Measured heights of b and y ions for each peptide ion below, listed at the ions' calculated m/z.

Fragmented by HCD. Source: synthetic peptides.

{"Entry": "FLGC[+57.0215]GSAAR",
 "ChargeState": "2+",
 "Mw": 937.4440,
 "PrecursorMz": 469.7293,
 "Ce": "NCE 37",
 "mz": [175.1190, 246.1561, 261.1598, 311.1423, 317.1932, 318.1812, 404.2252, 461.2467, 621.2773, 678.2988, 791.3829],
 "height": [154, 25, 80, 17, 27, 19, 40, 236, 134, 999, 142],
 "label": ["y1+", "y2+", "b2+", "y6++", "y3+", "b3+", "y4+", "y5+", "y6+", "y7+", "y8+"]}

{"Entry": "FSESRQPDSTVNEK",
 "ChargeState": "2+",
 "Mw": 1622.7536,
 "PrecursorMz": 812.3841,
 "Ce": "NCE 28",
 "mz": [147.1128, 276.1554, 390.1983, 489.2667, 607.2834, 630.8126, 674.8101, 677.3464, 695.3339, 735.3420, 738.8499, 739.3313, 889.4261, 947.4218, 1017.4847, 1034.4537, 1135.5015, 1234.5698, 1348.6128, 1477.6554],
 "height": [259, 353, 839, 173, 162, 546, 143, 667, 171, 403, 156, 466, 189, 999, 127, 140, 212, 910, 501, 337],
 "label": ["y1+", "y2+", "y3+", "y4+", "b5+", "y11++", "b12++", "y6+", "y12++", "b6+", "y13++", "b13++", "y8+", "b8+", "y9+", "b9+", "b10+", "b11+", "b12+", "b13+"]}

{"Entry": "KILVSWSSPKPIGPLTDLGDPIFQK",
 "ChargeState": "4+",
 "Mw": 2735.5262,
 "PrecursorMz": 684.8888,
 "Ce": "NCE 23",
 "mz": [147.1128, 242.1863, 268.1656, 275.1714, 316.6920, 355.2704, 364.2287, 374.2054, 402.7162, 407.7447, 422.2398, 451.2607, 454.3388, 459.2582, 465.2783, 497.6292, 516.7717, 535.3239, 541.3708, 563.8346, 567.2955, 569.0064, 607.3488, 632.3766, 645.0434, 664.0506, 668.9030, 672.3639, 697.4138, 702.3929, 727.4501, 734.7438, 745.9401, 747.4036, 772.4385, 802.4822, 804.4250, 814.4822, 853.0060, 864.1475, 901.5142, 910.5195, 917.5091, 918.5169, 967.0615, 995.5722, 1032.5360, 1053.0857, 1126.6619, 1133.5837, 1158.1541, 1231.6884],
 "height": [63, 16, 10, 48, 126, 16, 5, 13, 6, 10, 109, 23, 55, 81, 19, 91, 23, 57, 25, 9, 72, 184, 74, 530, 30, 32, 136, 15, 598, 7, 57, 56, 21, 203, 12, 382, 955, 37, 118, 8, 101, 999, 145, 67, 13, 10, 132, 95, 11, 61, 33, 7],
 "label": ["y1+", "b2+", "y4++", "y2+", "y5++", "b3+", "b6++", "y6++", "y7++", "b7++", "y3+", "b8++", "b4+", "y8++", "b13+++", "b14+++", "y9++", "y4+", "b5+", "b10++", "y10++", "b16+++", "b17+++", "y5+", "b18+++", "b19+++", "b12++", "y12++", "b13++", "b20+++", "b6+", "b21+++", "b14++", "y6+", "b22+++", "b15++", "y7+", "b7+", "b16++", "b24+++", "b8+", "b17++", "y8+", "y17++", "b18++", "b19++", "y9+", "b20++", "b10+", "y10+", "b22++", "b23++"]}

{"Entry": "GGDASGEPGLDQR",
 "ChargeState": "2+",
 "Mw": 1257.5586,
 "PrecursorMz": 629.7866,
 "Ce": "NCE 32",
 "mz": [115.0502, 175.1190, 230.0771, 301.1143, 303.1775, 343.1850, 388.1463, 407.7063, 418.2045, 445.1678, 531.2885, 574.2103, 588.3100, 601.2758, 685.3628, 814.4053, 841.3687, 871.4268, 958.4589, 1029.4960],
 "height": [40, 61, 228, 61, 306, 54, 53, 6, 38, 16, 11, 48, 38, 7, 999, 62, 7, 312, 279, 25],
 "label": ["b2+", "y1+", "b3+", "b4+", "y2+", "y6++", "b5+", "y7++", "y3+", "b6+", "y4+", "b7+", "y5+", "y12++", "y6+", "y7+", "b10+", "y8+", "y9+", "y10+"]}

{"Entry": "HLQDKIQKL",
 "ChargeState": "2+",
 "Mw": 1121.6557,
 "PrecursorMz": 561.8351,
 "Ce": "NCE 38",
 "mz": [251.1503, 260.1969, 379.2088, 494.2358, 622.3307, 735.4148, 863.4734, 872.5200],
 "height": [999, 555, 181, 348, 230, 166, 173, 169],
 "label": ["b2+", "y2+", "b3+", "b4+", "b5+", "b6+", "b7+", "y7+"]}

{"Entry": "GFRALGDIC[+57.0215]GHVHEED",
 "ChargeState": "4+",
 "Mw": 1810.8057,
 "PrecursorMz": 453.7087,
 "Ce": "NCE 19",
 "mz": [134.0448, 181.1028, 205.0972, 216.6213, 273.1634, 301.6741, 359.1876, 361.1983, 365.8223, 392.1300, 404.1646, 411.6725, 415.7296, 423.1718, 432.2354, 460.8665, 491.6878, 517.2491, 524.2557, 529.1889, 536.5792, 545.3195, 548.2299, 560.2633, 585.6020, 602.3409, 605.7433, 628.2573, 634.2540, 690.7961, 710.8488, 717.3679, 775.3701, 822.3376, 982.3683],
 "height": [28, 13, 17, 13, 120, 20, 29, 45, 18, 11, 26, 10, 16, 70, 116, 25, 163, 19, 12, 16, 234, 126, 195, 63, 29, 29, 171, 15, 999, 25, 10, 47, 9, 33, 27],
 "label": ["y1+", "b3++", "b2+", "b4++", "b5++", "b6++", "b7++", "b3+", "y9+++", "y3+", "y10+++", "y7++", "b8++", "y11+++", "b4+", "y12+++", "y8++", "b14+++", "b10++", "y4+", "y14+++", "b5+", "y9++", "b15+++", "y15+++", "b6+", "y10++", "y5+", "y11++", "y12++", "b13++", "b7+", "b14++", "y7+", "y8+"]}